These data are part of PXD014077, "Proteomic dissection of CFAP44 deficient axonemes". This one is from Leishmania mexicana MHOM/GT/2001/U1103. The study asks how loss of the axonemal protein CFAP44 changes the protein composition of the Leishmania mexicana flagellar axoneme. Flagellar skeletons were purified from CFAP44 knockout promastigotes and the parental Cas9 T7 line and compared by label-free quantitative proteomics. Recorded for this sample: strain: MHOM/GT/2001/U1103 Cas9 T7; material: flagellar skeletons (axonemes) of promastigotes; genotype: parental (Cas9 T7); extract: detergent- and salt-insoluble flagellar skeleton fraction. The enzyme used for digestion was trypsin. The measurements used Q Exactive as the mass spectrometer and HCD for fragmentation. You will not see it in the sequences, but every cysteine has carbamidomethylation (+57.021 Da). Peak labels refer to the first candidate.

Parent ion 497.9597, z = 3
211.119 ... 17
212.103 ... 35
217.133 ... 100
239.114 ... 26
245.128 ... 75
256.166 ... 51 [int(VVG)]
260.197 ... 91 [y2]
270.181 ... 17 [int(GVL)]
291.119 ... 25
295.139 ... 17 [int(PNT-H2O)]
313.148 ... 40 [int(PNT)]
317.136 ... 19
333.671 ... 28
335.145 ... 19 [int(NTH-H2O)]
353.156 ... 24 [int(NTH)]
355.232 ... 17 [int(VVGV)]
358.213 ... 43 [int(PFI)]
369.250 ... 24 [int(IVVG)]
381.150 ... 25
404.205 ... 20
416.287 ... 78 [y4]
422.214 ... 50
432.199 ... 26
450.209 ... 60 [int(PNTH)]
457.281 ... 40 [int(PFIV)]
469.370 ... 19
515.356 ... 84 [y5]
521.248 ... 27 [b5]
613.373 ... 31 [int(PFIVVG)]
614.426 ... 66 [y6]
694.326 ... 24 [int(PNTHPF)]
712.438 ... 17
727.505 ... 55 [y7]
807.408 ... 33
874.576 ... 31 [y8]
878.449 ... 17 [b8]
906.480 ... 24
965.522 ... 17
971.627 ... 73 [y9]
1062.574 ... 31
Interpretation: APNTHPFIVVGVLK
Probability: 99%
Molecular formula: C71H114N18O17
Calculated monoisotopic mass: 1490.8609 Da
Precursor mass error: -2.5 ppm
Intensity explained: 61%
Backbone bonds with an ion: 7 of 13
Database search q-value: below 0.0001
Protein match: Uncharacterized protein (LMXM_14_0080, E9APK2)
Position in protein: 238-251
Species: Leishmania mexicana
Order not fixed by the main ion series: A1-H5, G11-V12, L13-K14